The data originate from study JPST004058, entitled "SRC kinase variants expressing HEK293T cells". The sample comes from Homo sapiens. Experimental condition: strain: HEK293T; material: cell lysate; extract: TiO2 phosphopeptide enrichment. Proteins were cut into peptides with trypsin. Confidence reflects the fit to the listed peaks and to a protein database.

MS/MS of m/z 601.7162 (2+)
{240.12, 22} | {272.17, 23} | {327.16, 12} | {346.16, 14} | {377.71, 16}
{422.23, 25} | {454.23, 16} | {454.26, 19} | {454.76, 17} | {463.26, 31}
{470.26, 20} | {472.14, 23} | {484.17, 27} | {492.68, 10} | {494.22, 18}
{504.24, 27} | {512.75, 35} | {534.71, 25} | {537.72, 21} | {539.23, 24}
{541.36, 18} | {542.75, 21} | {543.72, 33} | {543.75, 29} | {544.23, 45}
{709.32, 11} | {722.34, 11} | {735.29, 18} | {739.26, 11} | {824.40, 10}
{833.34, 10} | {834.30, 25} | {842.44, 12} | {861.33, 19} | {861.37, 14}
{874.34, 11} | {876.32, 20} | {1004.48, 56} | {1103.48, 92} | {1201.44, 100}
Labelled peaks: y2 +PR 272.17, b5 484.17
Proposed peptides:
  HGSSDIS[Phospho]S[Phospho]PR | 0.25
  HGS[Phospho]SDISS[Phospho]PR | 0.10
  HGSS[Phospho]DISS[Phospho]PR | 0.10
  HGS[Phospho]S[Phospho]DISSPR | 0.05
Localization is not certain.